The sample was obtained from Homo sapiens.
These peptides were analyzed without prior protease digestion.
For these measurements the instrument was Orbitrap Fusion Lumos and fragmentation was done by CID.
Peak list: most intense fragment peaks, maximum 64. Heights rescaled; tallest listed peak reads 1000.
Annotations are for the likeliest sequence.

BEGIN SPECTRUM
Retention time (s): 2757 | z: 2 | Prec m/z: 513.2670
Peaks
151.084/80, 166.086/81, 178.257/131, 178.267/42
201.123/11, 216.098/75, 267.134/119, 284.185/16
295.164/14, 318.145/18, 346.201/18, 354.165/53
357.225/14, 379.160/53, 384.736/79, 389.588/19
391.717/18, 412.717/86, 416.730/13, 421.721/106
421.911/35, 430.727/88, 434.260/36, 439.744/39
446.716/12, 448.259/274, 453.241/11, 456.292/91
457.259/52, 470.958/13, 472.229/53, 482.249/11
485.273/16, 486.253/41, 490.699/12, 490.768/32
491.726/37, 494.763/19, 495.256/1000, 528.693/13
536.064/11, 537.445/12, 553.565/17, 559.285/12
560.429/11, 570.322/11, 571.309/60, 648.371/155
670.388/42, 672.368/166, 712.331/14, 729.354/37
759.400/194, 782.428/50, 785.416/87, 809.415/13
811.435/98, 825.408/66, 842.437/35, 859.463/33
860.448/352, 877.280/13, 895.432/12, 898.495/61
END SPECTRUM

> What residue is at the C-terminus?
Phenylalanine, i.e. F.

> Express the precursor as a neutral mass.
First m/z − 1.00728, then × 2: 1024.519 Da.

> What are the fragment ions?
y1: 166.086
b2: 201.123
y2: 267.134
y3: 354.165
b3: 357.225
b8-H2O 2+: 421.721
b8 2+: 430.727
b5: 559.285
b6: 672.368
b7: 759.400
y7: 825.408
b8-H2O: 842.437
b8: 860.448

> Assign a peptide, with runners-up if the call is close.
TVRSDLSTF (confidence 0.99)

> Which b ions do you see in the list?
b2, b3, b5, b6, b7 and b8.